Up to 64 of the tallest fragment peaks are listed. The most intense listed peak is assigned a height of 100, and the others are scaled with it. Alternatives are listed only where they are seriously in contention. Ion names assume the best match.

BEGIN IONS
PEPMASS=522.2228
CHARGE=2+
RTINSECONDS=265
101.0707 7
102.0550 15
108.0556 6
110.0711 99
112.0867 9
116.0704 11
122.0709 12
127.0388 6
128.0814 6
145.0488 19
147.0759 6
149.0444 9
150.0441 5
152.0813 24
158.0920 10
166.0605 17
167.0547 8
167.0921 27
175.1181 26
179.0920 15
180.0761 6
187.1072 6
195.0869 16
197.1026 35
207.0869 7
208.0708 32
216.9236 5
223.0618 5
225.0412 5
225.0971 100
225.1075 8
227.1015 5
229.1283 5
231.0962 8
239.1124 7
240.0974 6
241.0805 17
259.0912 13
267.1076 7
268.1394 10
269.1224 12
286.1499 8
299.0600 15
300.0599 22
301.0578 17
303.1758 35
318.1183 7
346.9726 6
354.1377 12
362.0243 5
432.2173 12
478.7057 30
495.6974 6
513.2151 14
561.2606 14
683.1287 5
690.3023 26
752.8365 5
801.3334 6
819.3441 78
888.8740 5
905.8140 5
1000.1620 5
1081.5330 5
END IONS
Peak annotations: y_1 +R (175.1181), y_2 +Q (303.1758), y_3 +E (432.2173), y_4 +E (561.2606), y_5 +E (690.3023), y_6 +E (819.3441), y_7^2+ +H (478.7057), b_2 +SH (225.0971), b_3 +E (354.1377), y_1-NH3 (158.0920), y_2-NH3 (286.1499), y_6-H2O (801.3334), b_2-H2O (207.0869), a_2 (197.1026), p-H2O^2+ (513.2151), int(EE-CO) (231.0962), int(HE-CO) (239.1124), int(EE-H2O) (241.0805), int(EE) (259.0912), int(HE) (267.1076), immonium Q (101.0707), immonium E (102.0550), immonium H (110.0711), immonium R-NH3 (112.0867)
Likeliest peptide: SHEEEEQR, firm, 99%
Chemical formula: C40H62N14O19
Explained intensity: 60%
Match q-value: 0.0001
Precursor neutral mass: 1042.431 Da

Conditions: The material is from Brugia malayi. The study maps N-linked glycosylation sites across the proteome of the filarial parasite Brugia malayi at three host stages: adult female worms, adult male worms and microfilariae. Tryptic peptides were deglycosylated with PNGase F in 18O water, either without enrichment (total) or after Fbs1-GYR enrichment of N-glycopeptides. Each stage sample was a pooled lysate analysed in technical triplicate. Recorded for this sample: material: whole worms; time: adult male; treatment: PNGase F deglycosylation in 18O water; extract: total tryptic peptides (no enrichment). Cleavage enzyme: trypsin. The mass spectrometer was Q Exactive.